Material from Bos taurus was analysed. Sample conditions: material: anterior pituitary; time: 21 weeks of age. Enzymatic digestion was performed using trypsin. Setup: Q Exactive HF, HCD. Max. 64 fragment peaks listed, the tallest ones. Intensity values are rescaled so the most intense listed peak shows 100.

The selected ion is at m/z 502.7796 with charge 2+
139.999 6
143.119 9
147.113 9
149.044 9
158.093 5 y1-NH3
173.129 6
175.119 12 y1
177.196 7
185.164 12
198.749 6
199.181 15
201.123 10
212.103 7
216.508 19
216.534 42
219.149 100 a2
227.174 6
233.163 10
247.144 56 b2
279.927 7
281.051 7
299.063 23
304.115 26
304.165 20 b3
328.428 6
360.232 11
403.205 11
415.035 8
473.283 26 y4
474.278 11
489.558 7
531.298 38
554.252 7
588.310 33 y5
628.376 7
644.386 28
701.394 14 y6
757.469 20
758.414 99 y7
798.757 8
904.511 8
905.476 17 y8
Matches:
1. VFGLDIQGR | very high
Bond coverage: 6 of 8
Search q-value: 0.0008
From protein: Mitochondrial amidoxime reducing component 2 (MTARC2, Q1LZH1)
Protein's organism: Bos taurus
Neutral mass: 1003.545 Da
Order taken from the database: I6-G8